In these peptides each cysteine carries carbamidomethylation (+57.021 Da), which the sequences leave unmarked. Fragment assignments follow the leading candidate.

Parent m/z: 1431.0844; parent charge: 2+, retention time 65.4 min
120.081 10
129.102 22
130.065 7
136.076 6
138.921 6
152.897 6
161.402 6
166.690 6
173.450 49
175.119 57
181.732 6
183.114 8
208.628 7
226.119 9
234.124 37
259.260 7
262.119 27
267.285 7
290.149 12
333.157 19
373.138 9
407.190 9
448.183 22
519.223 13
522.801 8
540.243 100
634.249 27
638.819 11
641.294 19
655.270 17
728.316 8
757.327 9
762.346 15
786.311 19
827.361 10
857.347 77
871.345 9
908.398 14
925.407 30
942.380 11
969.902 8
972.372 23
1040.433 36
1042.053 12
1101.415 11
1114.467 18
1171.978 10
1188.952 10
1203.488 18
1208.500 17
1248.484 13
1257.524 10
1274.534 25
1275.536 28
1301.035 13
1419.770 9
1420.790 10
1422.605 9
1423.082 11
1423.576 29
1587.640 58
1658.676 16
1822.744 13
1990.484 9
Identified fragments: 175.119 (y1 +R), 290.149 (y2 +D), 540.243 (y4 +SY), 655.270 (y5 +D), 786.311 (y6 +M), 857.347 (y7 +A), 972.372 (y8 +D), 1101.415 (y9 +E), 1248.484 (y10 +F), 1587.640 (y13 +PQN), 1658.676 (y14 +A), 1114.467 (y18(2+)), 1171.978 (y19(2+) +D), 262.119 (b2 +NF), 333.157 (b3 +A), 448.183 (b4 +D), 519.223 (b5 +A), 634.249 (b6 +D), 762.346 (b7 +K), 925.407 (b8 +Y), 1040.433 (b9 +D), 1203.488 (b10 +Y), 1274.534 (b11 +A), 234.124 (a2), 226.119 (internal-PQ), 373.138 (internal-ADAD), 407.190 (internal-DKY), 120.081 (immonium F), 136.076 (immonium Y), 1275.536 (b11 M+1)
ID: NFADADKYDYAPQNFEDAMDSYDR
Reliability: very strong, 99%
Next best: n/a
Mass error: -0.6 ppm
Order not shown by the fragments: N1-F2, P12-N14, S21-Y22

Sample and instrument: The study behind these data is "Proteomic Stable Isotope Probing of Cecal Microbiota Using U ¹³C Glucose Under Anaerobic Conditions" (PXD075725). Digestion protease: trypsin. Recorded with HCD fragmentation (instrument: Orbitrap Fusion Lumos).